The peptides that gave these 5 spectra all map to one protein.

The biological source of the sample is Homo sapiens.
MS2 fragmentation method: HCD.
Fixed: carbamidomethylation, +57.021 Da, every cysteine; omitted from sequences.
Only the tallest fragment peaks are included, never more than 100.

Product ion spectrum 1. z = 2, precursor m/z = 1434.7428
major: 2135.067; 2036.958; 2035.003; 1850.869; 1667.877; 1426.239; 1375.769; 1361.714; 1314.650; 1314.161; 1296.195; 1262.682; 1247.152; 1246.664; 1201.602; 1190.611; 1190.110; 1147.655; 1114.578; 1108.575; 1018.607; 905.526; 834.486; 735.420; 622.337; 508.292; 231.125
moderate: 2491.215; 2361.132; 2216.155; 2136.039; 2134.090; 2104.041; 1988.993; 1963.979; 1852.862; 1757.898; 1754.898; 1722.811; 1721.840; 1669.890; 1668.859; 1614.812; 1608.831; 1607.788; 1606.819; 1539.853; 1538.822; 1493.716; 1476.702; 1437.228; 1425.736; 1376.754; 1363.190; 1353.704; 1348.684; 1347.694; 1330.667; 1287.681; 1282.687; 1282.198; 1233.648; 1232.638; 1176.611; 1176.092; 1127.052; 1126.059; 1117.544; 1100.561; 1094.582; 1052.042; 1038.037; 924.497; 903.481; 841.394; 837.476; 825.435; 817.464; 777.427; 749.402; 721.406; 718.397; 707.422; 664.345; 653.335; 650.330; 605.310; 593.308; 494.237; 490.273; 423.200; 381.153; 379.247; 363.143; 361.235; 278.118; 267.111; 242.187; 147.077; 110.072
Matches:
- IKHENIVALEDIYESPNHLYLVMQ 0.99
Interpreted peaks:
147.077,y1
278.118,y2
490.273,y4
653.335,y5
903.481,y7
1114.578,y9
1201.602,y10
1330.667,y11
1493.716,y12
1606.819,y13
1721.840,y14
1850.869,y15
1963.979,y16
2035.003,y17
2134.090,y18
1314.161,y22++
242.187,b2
379.247,b3
508.292,b4
622.337,b5
735.420,b6
834.486,b7
905.526,b8
1018.607,b9
1147.655,b10
1262.682,b11
1375.769,b12
1538.822,b13
1667.877,b14
1754.898,b15
1052.042,b18++
2216.155,b19
1108.575,b19++
1190.110,b20++
1246.664,b21++
1296.195,b22++
1361.714,b23++
749.402,y6-NH3
1476.702,y12-NH3
361.235,b3-H2O
605.310,b5-NH3
718.397,b6-NH3
817.464,b7-NH3
825.435,b14-H2O++
1287.681,b22-NH3++
707.422,a6
1425.736,parent-H2O++
1426.239,parent-NH3++
267.111,internal HE
363.143,internal HEN-H2O
381.153,internal HEN
494.237,internal HENI
110.072,imm. H
1190.611,b20++ M+1

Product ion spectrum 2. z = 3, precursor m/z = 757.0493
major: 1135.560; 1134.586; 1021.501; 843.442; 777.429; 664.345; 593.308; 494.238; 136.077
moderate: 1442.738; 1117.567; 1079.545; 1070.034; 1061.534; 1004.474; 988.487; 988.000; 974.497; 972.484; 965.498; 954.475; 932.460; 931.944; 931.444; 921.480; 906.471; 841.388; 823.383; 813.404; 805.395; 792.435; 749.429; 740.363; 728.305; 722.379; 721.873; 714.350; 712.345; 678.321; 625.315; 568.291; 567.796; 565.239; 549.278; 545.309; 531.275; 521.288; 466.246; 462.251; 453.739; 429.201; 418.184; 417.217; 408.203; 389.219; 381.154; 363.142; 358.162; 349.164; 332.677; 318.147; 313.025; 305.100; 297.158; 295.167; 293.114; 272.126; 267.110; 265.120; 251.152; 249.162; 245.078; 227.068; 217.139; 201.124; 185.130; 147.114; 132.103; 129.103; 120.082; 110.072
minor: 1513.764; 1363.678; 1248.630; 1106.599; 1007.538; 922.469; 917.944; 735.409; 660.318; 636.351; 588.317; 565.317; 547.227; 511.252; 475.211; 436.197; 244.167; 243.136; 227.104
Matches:
- HENIVALEDIYESPNHLYL 0.99
Interpreted peaks:
132.103,y1
295.167,y2
545.309,y4
843.442,y7
972.484,y8
1248.630,y10
267.110,b2
381.154,b3
494.238,b4
593.308,b5
297.158,b5++
664.345,b6
332.677,b6++
777.429,b7
389.219,b7++
906.471,b8
453.739,b8++
1021.501,b9
511.252,b9++
1134.586,b10
567.796,b10++
931.444,b16++
954.475,y8-H2O
363.142,b3-H2O
1004.474,b9-NH3
1117.567,b10-NH3
466.246,a4
636.351,a6
185.130,internal AL
227.068,internal ED-H2O
243.136,internal LE
245.078,internal ED
251.152,internal HL
265.120,internal YE-CO
293.114,internal YE
349.164,internal PNH
358.162,internal LED
429.201,internal ALED
436.197,internal SPNH
462.251,internal PNHL
625.315,internal PNHLY
110.072,imm. H
136.077,imm. Y
931.944,b16++ M+1

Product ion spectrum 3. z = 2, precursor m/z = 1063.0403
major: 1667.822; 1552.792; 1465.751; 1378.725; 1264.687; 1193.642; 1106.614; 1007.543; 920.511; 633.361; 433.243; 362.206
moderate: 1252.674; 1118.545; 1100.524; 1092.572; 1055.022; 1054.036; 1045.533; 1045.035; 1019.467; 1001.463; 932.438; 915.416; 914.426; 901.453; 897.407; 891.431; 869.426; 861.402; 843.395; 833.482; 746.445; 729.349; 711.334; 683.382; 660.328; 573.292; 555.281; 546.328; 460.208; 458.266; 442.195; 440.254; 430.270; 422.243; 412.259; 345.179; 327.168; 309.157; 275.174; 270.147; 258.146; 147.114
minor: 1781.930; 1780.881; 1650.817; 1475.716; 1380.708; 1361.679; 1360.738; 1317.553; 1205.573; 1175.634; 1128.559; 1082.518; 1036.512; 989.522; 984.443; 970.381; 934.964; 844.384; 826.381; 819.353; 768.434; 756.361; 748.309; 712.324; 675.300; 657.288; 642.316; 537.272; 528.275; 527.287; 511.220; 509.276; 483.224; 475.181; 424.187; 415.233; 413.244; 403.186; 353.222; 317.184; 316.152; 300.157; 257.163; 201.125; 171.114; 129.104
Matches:
- LGSSLDSSNASVSSSLSLASQK 0.99
Interpreted peaks:
147.114,y1
275.174,y2
362.206,y3
433.243,y4
546.328,y5
633.361,y6
746.445,y7
833.482,y8
920.511,y9
1007.543,y10
1106.614,y11
1193.642,y12
1264.687,y13
1378.725,y14
1465.751,y15
1552.792,y16
1667.822,y17
171.114,b2
258.146,b3
345.179,b4
458.266,b5
573.292,b6
660.328,b7
861.402,b9
932.438,b10
1019.467,b11
1118.545,b12
1205.573,b13
129.104,y1-H2O
257.163,y2-H2O
415.233,y4-H2O
1175.634,y12-H2O
327.168,b4-H2O
440.254,b5-H2O
555.281,b6-H2O
642.316,b7-H2O
729.349,b8-H2O
843.395,b9-H2O
914.426,b10-H2O
915.416,b10-NH3
1001.463,b11-H2O
1100.524,b12-H2O
317.184,a4
430.270,a5
1054.036,parent-H2O++
201.125,internal SL
316.152,internal SLD
403.186,internal SSLD

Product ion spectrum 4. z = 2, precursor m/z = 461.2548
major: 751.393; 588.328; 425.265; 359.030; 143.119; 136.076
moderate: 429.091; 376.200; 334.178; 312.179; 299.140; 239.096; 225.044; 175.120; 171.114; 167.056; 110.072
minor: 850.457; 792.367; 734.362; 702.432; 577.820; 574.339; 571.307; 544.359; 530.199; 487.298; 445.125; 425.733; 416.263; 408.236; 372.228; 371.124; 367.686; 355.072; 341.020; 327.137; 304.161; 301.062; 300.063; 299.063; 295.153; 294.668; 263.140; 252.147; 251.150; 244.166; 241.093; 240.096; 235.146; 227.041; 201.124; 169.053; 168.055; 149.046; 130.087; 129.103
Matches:
- AVYYLHR 0.99
Interpreted peaks:
175.120,y1
312.179,y2
425.265,y3
588.328,y4
294.668,y4++
751.393,y5
376.200,y5++
850.457,y6
425.733,y6++
171.114,b2
334.178,b3
295.153,y2-NH3
408.236,y3-NH3
571.307,y4-NH3
734.362,y5-NH3
367.686,y5-NH3++
143.119,a2
235.146,internal VY-CO
251.150,internal LH
263.140,internal VY
299.140,internal YY-CO
327.137,internal YY
110.072,imm. H
136.076,imm. Y

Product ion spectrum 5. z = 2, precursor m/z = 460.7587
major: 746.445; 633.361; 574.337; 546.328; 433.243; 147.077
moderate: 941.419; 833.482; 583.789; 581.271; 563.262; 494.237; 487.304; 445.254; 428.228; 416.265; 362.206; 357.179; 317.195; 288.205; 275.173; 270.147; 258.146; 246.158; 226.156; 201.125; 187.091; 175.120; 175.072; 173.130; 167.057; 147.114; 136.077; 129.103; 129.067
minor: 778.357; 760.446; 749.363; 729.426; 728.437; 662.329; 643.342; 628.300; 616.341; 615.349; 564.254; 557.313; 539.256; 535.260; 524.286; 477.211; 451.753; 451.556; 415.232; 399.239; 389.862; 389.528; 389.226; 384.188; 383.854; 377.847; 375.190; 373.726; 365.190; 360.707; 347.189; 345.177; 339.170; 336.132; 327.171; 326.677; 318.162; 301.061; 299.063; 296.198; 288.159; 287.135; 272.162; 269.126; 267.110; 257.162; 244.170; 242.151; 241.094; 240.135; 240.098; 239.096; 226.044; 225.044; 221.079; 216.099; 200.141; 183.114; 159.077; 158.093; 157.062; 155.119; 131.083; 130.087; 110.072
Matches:
- SSLSLASQK 0.99
Interpreted peaks:
147.114,y1
275.173,y2
362.206,y3
433.243,y4
546.328,y5
633.361,y6
746.445,y7
373.726,y7++
833.482,y8
175.072,b2
288.159,b3
375.190,b4
129.103,y1-H2O
130.087,y1-NH3
257.162,y2-H2O
258.146,y2-NH3
345.177,y3-NH3
415.232,y4-H2O
615.349,y6-H2O
728.437,y7-H2O
157.062,b2-H2O
270.147,b3-H2O
357.179,b4-H2O
147.077,a2
451.753,parent-H2O++
131.083,internal AS-CO
159.077,internal AS
173.130,internal SL-CO
183.114,internal SL-H2O
201.125,internal SL
216.099,internal SQ
269.126,internal ASQ-H2O
272.162,internal SLA
287.135,internal ASQ

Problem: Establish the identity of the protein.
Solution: Calcium/calmodulin-dependent protein kinase type 1D (CAMK1D, Q8IU85).

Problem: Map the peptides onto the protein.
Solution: IKHENIVALEDIYESPNHLYLVMQ (76-99), HENIVALEDIYESPNHLYL (78-96), AVYYLHR (131-137), LGSSLDSSNASVSSSLSLASQK (324-345), SSLSLASQK (337-345).

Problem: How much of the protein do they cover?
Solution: 53 of 385 residues; coverage 14%.